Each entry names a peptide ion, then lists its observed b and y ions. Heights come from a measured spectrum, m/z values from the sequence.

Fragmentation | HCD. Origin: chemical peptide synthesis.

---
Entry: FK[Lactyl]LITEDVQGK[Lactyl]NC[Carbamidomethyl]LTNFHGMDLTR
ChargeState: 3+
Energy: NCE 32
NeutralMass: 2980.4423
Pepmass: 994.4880
peaks:
  - [1835.853, 0.01, "y_15"]
  - [1578.715, 0.01, "y_13"]
  - [1304.642, 0.03, "y_11"]
  - [1297.107, 0.01, "b_21^2"]
  - [1191.557, 0.09, "y_10"]
  - [1090.510, 0.10, "y_9"]
  - [1077.033, 0.01, "b_17^2"]
  - [1018.546, 0.01, "b_8"]
  - [982.459, 0.01, "y_16^2"]
  - [976.467, 0.10, "y_8"]
  - [918.430, 0.03, "y_15^2"]
  - [829.398, 0.21, "y_7"]
  - [692.340, 0.24, "y_6"]
  - [675.408, 0.02, "b_5"]
  - [652.824, 0.01, "y_11^2"]
  - [635.318, 0.06, "y_5"]
  - [596.282, 0.04, "y_10^2"]
  - [574.360, 0.05, "b_4"]
  - [545.759, 0.01, "y_9^2"]
  - [504.278, 0.09, "y_4"]
  - [488.737, 0.01, "y_8^2"]
  - [461.276, 0.61, "b_3"]
  - [415.203, 0.02, "y_7^2"]
  - [389.251, 0.14, "y_3"]
  - [348.192, 1.00, "b_2"]
  - [276.167, 0.06, "y_2"]
  - [175.119, 0.10, "y_1"]

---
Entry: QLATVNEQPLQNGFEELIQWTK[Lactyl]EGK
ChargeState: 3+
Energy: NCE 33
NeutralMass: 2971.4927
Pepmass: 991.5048
peaks:
  - [1750.865, 0.12, "y_14"]
  - [1636.822, 0.12, "y_13"]
  - [1432.732, 0.21, "y_11"]
  - [1303.689, 0.24, "y_10"]
  - [1174.647, 0.23, "y_9"]
  - [1061.563, 0.53, "y_8"]
  - [948.479, 0.83, "y_7"]
  - [884.447, 0.38, "b_8"]
  - [820.420, 1.00, "y_6"]
  - [756.389, 0.11, "b_7"]
  - [634.341, 0.73, "y_5"]
  - [627.346, 0.13, "b_6"]
  - [533.293, 0.60, "y_4"]
  - [414.235, 0.12, "b_4"]
  - [333.177, 0.29, "y_3"]
  - [313.187, 0.13, "b_3"]
  - [242.150, 0.35, "b_2"]
  - [204.134, 0.36, "y_2"]
  - [147.113, 0.44, "y_1"]

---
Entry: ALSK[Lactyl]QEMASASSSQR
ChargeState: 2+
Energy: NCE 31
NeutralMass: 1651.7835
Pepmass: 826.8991
peaks:
  - [1468.670, 0.11, "y_13"]
  - [1181.521, 0.59, "y_11"]
  - [1089.525, 0.07, "b_10"]
  - [1053.463, 0.99, "y_10"]
  - [931.455, 0.02, "b_8"]
  - [924.420, 0.77, "y_9"]
  - [793.380, 1.00, "y_8"]
  - [729.378, 0.13, "b_6"]
  - [722.343, 0.61, "y_7"]
  - [691.322, 0.07, "y_12^2"]
  - [635.311, 0.74, "y_6"]
  - [591.264, 0.09, "y_11^2"]
  - [564.274, 0.43, "y_5"]
  - [477.242, 0.25, "y_4"]
  - [472.277, 0.21, "b_4"]
  - [466.231, 0.02, "b_8^2"]
  - [390.210, 0.03, "y_3"]
  - [303.178, 0.09, "y_2"]
  - [272.160, 0.07, "b_3"]
  - [185.128, 0.28, "b_2"]
  - [175.119, 0.64, "y_1"]

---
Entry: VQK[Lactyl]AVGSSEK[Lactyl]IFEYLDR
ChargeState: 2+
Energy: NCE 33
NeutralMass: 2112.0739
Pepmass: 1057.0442
peaks:
  - [1885.954, 0.10, "y_15"]
  - [1685.838, 0.32, "y_14"]
  - [1614.801, 0.40, "y_13"]
  - [1515.733, 1.00, "y_12"]
  - [1458.711, 0.19, "y_11"]
  - [1371.679, 0.20, "y_10"]
  - [1284.647, 0.08, "y_9"]
  - [1155.604, 0.16, "y_8"]
  - [1007.510, 0.02, "y_16^2"]
  - [955.488, 0.12, "y_7"]
  - [843.423, 0.07, "y_14^2"]
  - [842.404, 0.27, "y_6"]
  - [695.336, 0.11, "y_5"]
  - [598.356, 0.04, "b_5"]
  - [566.293, 0.20, "y_4"]
  - [499.287, 0.24, "b_4"]
  - [428.250, 0.57, "b_3"]
  - [403.230, 0.08, "y_3"]
  - [290.146, 0.04, "y_2"]
  - [228.134, 0.19, "b_2"]
  - [175.119, 0.27, "y_1"]